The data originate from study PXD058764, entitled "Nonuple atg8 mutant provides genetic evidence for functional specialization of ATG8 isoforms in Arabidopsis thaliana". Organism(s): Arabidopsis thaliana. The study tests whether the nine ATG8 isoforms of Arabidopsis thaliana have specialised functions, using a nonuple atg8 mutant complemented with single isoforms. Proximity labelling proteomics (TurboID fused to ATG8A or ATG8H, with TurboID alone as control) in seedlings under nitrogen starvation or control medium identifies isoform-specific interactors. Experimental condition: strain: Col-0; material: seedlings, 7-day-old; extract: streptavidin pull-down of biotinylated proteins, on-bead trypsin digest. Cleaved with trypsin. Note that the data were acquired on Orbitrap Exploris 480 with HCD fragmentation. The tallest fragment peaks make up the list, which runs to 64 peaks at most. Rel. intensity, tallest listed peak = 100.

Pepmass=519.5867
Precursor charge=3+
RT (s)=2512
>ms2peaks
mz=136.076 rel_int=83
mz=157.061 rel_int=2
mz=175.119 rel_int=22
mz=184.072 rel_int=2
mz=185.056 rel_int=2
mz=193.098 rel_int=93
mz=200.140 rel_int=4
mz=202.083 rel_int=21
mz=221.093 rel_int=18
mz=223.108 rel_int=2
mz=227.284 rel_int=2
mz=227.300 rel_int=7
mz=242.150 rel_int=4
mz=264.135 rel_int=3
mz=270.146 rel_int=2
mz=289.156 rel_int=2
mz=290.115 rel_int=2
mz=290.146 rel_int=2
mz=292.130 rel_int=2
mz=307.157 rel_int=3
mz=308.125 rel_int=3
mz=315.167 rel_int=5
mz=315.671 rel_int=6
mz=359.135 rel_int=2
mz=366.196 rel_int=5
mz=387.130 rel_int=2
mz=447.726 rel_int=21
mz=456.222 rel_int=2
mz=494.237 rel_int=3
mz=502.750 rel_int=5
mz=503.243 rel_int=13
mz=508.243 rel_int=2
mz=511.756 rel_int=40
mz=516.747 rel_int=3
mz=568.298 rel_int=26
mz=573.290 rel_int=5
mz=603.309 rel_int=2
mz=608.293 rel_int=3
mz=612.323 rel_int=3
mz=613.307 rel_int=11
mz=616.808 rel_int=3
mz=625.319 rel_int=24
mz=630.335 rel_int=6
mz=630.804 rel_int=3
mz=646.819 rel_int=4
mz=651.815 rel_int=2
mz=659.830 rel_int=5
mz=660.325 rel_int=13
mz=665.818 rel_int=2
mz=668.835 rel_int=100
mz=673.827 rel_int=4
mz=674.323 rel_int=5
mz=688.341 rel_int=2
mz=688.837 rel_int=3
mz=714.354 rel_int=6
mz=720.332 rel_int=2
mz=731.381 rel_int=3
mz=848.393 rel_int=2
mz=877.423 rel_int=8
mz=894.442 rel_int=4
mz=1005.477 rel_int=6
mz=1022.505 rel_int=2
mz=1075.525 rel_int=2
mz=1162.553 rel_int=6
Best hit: GYSNIQYTPSRDR
Confidence in the match: 99%
Other candidates: none close
Modified residues: none
Calculated mass: 1555.7379 Da
Backbone bonds with an ion: 9 of 12
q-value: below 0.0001
Measured neutral mass: 1555.738 Da
Annotation:
- 136.08: immonium Y
- 175.12: y1
- 184.07: int. SN-H2O
- 193.10: a2
- 202.08: int. SN
- 221.09: b2
- 242.15: int. IQ
- 264.14: int. QY-CO
- 290.12: b3-H2O
- 290.15: y2
- 292.13: int. QY
- 307.16: y5-NH3^2
- 308.13: b3
- 315.17: int. SNI
- 315.67: y5^2
- 366.20: y6^2
- 447.73: y7^2
- 456.22: int. PSRD
- 502.75: y8-H2O^2
- 503.24: y8-NH3^2
- 511.76: y8^2
- 568.30: y9^2
- 612.32: y5-H2O
- 613.31: y5-NH3
- 616.81: y10-NH3^2
- 625.32: y10^2
- 630.34: y5
- 659.83: y11-H2O^2
- 660.33: y11-NH3^2
- 668.84: y11^2
- 714.35: y6-NH3
- 731.38: y6
- 877.42: y7-NH3
- 894.44: y7
- 1005.48: y8-NH3
- 1022.51: y8